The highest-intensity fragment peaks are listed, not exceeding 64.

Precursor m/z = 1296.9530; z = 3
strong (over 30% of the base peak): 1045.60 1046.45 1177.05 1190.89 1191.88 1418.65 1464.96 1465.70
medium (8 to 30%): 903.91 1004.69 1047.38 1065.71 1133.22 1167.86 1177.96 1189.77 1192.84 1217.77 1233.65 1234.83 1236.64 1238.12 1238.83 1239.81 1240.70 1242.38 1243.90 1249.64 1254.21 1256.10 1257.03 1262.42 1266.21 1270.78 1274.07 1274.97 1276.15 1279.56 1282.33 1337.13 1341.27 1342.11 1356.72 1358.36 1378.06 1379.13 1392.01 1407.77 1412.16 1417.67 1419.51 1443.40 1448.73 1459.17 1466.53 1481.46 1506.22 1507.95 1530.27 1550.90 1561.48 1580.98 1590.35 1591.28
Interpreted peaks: -
Best hit: none found
Neutral mass: 3887.837 Da

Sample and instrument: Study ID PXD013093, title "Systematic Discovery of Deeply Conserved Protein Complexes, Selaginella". Sample organism: Selaginella moellendorffii. Recorded for this sample: run type: fraction series; material: green tissue; extract: native protein extract, size exclusion chromatography; fraction: SEC fraction 20. Digested with trypsin. Spectrometer: Orbitrap Fusion Lumos. MS2 resolution: low (0.5 m/z tolerance).